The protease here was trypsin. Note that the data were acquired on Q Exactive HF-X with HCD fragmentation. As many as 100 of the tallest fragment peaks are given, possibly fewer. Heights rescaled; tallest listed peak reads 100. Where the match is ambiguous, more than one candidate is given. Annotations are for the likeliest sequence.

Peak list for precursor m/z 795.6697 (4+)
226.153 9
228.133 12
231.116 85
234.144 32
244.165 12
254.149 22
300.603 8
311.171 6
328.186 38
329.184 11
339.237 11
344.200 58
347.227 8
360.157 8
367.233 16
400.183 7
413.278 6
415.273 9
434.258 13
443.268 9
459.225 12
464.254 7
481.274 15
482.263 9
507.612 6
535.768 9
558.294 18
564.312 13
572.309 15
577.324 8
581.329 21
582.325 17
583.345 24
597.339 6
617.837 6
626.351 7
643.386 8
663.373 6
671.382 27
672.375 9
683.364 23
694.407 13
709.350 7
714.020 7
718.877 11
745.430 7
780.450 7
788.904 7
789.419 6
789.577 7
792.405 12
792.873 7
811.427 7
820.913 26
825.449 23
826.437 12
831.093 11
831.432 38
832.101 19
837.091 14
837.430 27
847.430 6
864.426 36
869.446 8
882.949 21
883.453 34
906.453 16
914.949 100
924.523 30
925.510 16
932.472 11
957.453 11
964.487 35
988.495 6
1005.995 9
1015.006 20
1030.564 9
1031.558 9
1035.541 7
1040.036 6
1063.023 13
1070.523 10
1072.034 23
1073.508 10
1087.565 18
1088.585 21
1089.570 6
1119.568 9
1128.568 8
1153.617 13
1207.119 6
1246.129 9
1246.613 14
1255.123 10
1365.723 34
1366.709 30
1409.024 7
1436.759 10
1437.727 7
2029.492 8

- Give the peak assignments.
  234.144 y2 +SK | 347.227 y3 +I | 434.258 y4 +S | 581.329 y5 +F | 694.407 y6 +I | 577.324 y10²⁺ | 1365.723 y12 +PD | 683.364 y12²⁺ | 1436.759 y13 +A | 718.877 y13²⁺ | 792.405 y14²⁺ +M[Oxidation] | 820.913 y15²⁺ +G | 864.426 y16²⁺ +S | 914.949 y17²⁺ +T | 964.487 y18²⁺ +V | 1015.006 y19²⁺ +T | 1072.034 y20²⁺ +N | 1255.123 y24²⁺ | 837.091 y24³⁺ | 231.116 b2 +MV | 344.200 b3 +L | 443.268 b4 +V | 558.294 b5 +D | 671.382 b6 +L | 825.449 b8 +PG | 924.523 b9 +V | 1128.568 b22²⁺ | 882.949 y17-CH4SO²⁺ | 1005.995 y19-H2O²⁺ | 1040.036 y20-CH4SO²⁺ | 1063.023 y20-H2O²⁺ | 1246.129 y24-H2O²⁺ | 1246.613 y24-NH3²⁺ | 1119.568 b22-H2O²⁺ | 415.273 a4 | 643.386 a6 | 228.133 internal IN | 254.149 internal PGV | 328.186 internal LVD | 367.233 internal LPGV | 481.274 internal PGVIN | 582.325 internal PGVINT | 837.430 y24³⁺ M+1 | 883.453 y17-CH4SO²⁺ M+1

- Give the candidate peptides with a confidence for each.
  MVLVDLPGVINTVTSGM[Oxidation]APDTKETIFSISK
ID confidence: 99%
Lower-ranked matches: none

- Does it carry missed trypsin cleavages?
  Missed cleavage count: 1; located after K22.

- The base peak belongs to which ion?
  m/z 914.949 is y17²⁺: the last 17 residues (TSGMAPDTKETIFSISK), charge 2+.

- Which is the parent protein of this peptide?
  Dynamin-like GTPase OPA1, mitochondrial (OPA1, O60313), residues 394 to 423.